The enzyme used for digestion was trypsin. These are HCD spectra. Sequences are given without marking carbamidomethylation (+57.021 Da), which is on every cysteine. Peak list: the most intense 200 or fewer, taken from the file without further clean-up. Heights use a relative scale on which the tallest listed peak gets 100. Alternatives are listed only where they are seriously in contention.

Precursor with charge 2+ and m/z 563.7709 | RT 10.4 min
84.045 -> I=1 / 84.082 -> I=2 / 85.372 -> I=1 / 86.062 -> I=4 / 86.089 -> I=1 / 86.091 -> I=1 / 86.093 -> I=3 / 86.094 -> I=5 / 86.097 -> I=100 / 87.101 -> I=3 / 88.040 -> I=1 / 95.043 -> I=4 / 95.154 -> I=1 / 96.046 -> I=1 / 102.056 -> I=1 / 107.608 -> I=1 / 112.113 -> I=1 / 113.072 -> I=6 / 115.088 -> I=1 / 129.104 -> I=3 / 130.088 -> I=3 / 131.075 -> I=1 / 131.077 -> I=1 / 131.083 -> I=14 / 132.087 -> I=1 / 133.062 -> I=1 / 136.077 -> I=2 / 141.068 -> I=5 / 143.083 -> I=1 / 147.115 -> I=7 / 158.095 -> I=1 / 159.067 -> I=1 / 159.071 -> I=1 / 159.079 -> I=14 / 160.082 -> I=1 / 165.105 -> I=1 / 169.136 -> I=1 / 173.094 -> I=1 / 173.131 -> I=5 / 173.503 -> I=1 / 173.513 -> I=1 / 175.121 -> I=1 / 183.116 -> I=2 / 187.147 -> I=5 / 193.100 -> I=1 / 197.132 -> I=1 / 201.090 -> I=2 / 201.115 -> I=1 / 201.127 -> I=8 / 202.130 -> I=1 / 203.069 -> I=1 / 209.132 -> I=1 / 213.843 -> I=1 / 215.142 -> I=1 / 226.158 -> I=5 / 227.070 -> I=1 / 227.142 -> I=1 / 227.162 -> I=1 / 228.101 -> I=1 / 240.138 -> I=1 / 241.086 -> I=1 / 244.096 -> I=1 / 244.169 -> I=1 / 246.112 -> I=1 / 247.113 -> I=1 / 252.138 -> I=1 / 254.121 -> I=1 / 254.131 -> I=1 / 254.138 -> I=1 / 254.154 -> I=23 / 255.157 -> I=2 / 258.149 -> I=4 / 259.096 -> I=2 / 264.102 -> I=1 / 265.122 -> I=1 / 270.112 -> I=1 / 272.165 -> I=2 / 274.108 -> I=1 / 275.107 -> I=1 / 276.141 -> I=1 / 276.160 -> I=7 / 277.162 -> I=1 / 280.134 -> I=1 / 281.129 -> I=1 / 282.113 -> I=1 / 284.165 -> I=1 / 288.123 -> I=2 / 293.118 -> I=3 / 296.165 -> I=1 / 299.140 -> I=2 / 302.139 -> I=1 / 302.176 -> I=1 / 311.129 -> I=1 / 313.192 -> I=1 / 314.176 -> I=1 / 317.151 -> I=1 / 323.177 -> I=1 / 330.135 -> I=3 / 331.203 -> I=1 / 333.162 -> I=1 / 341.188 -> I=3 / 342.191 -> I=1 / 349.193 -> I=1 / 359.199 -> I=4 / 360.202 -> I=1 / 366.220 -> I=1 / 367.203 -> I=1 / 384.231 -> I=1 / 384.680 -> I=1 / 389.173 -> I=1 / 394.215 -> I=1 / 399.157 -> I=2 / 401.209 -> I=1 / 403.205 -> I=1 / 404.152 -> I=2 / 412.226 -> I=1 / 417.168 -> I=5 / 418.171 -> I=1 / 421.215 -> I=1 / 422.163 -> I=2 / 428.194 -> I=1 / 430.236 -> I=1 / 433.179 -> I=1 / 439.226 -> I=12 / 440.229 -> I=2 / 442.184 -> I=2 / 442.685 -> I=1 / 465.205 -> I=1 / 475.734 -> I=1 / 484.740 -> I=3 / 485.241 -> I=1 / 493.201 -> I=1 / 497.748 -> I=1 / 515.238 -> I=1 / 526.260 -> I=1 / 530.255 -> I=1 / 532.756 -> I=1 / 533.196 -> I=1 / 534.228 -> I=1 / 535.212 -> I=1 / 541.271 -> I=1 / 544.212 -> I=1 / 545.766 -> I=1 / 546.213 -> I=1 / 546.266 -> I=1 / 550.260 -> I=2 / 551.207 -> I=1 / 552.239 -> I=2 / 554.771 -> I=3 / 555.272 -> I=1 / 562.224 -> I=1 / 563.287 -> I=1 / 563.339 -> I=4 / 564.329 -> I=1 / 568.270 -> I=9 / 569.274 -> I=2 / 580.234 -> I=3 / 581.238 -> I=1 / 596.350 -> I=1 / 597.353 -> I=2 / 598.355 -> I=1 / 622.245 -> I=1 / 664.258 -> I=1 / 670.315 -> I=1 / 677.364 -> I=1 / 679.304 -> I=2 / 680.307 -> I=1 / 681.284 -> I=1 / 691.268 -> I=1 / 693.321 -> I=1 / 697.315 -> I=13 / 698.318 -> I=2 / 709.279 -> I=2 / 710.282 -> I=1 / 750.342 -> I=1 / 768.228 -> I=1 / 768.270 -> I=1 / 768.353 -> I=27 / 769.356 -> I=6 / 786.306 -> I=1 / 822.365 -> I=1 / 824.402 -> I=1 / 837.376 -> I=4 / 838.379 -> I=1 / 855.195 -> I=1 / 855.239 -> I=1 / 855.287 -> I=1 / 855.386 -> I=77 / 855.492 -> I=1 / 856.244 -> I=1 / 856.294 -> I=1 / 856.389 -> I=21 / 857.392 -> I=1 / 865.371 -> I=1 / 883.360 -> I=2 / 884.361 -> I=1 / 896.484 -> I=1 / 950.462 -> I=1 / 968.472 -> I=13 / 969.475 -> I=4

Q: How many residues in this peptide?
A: The peptide has 10 residues.

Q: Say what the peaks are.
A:
mz,ion
84.045,Imm-E-H2O
84.082,Imm-K-NH3
86.097,Imm-L/I
87.101,Imm-L/I isotope
102.056,Imm-E
129.104,y1-H2O
130.088,y1-NH3
131.083,a2
132.087,a2 isotope
136.077,Imm-Y
141.068,b2-H2O
147.115,y1
159.079,b2
160.082,b2 isotope
173.094,internal-AE-CO
173.131,internal-IS-CO
183.116,internal-IS-H2O
187.147,internal-TI-CO
197.132,internal-TI-H2O
201.090,internal-AE
201.127,internal-IS
202.130,internal-IS isotope
215.142,internal-TI
241.086,internal-EE-H2O
244.169,a3
254.154,b3-H2O
255.157,b3-H2O isotope
258.149,y2-H2O
259.096,internal-EE
265.122,internal-EY-CO
270.112,internal-SAE-H2O
272.165,b3
275.107,internal-EY-H2O
276.160,y2
277.162,y2 isotope
284.165,internal-TIS-H2O
288.123,internal-SAE
293.118,internal-EY
302.176,internal-TIS
330.135,internal-AEE
331.203,a4
341.188,b4-H2O
342.191,b4-H2O isotope
359.199,b4
360.202,b4 isotope
384.680,y6 2+
401.209,internal-ISAE
404.152,internal-EEY-H2O
412.226,b5-H2O
417.168,internal-SAEE
418.171,internal-SAEE isotope
421.215,y3-H2O
422.163,internal-EEY
428.194,y7 2+
430.236,b5
439.226,y3
440.229,y3 isotope
475.734,y8-H2O 2+
484.740,y8 2+
485.241,y8 2+ isotope
493.201,internal-AEEY
526.260,y9-H2O 2+
541.271,b6-H2O
550.260,y4-H2O
551.207,internal-EEYE
554.771,parent-H2O 2+
555.272,parent-H2O 2+ isotope
568.270,y4
569.274,y4 isotope
670.315,b7-H2O
679.304,y5-H2O
680.307,y5-H2O isotope
697.315,y5
698.318,y5 isotope
750.342,y6-H2O
768.353,y6
769.356,y6 isotope
837.376,y7-H2O
838.379,y7-H2O isotope
855.386,y7
950.462,y8-H2O
968.472,y8
969.475,y8 isotope

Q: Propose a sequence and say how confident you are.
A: GTISAEEYEK 99%

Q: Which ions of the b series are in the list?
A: b2, b3, b4 and b5.

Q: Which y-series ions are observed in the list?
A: y1, y2, y3, y4, y5, y6, y7 and y8.